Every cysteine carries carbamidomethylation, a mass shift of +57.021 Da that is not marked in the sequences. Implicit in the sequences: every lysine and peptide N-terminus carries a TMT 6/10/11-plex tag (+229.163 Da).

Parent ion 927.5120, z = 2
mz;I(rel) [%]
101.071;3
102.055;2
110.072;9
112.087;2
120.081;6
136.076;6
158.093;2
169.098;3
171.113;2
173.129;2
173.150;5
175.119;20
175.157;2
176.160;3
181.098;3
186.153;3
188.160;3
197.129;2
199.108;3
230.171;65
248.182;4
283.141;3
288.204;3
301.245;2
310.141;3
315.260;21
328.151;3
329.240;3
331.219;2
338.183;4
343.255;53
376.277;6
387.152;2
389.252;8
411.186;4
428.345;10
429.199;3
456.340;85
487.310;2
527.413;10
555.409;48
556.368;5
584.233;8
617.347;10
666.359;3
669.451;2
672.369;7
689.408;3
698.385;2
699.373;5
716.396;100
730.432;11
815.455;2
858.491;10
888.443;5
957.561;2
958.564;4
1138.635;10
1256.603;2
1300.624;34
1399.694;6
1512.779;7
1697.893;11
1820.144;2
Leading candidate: LLVPANEGDPTETLR
Confidence: 0.99
Modifications: only the fixed ones; Monoisotopic mass: 1853.0097 Da; Explained intensity: 71%; Bonds covered: 8 of 14; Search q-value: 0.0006; From protein: Tumor necrosis factor receptor superfamily member 10B (TNFRSF10B, O14763); Position in protein: 325-339
Annotated peaks:
716.396 y6
456.340 b2
230.171 intact tag
343.255 b1
555.409 b3
315.260 a1
175.119 y1
527.413 a3
1138.635 b9
428.345 a2
389.252 y3
584.233 internal PANEGD
699.373 y6-NH3
888.443 y8
429.199 internal PTET
310.141 internal PTE-H2O
169.098 internal PA
283.141 internal PAN
288.204 y2
199.108 internal PT
181.098 internal PT-H2O
328.151 internal PTE
158.093 y1-NH3
698.385 y6-H2O
112.087 immonium R-NH3
171.113 internal PT-CO
102.055 immonium E
197.129 internal VP

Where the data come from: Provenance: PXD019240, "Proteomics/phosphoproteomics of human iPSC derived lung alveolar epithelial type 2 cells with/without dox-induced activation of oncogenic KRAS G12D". Source species: Homo sapiens. Sample conditions: strain: iPSC line with NKX2-1 GFP and SFTPC tdTomato reporters; material: iPSC-derived alveolar epithelial type 2 cells; genotype: doxycycline-inducible KRAS G12D in AAVS1; extract: whole proteome; tmt mix: doxycycline vs vehicle. Digestion of the proteins employed trypsin. Instrument of acquisition: Q Exactive HF-X. Multiply charged fragments may be listed at their singly charged m/z, since the data were charge-deconvoluted.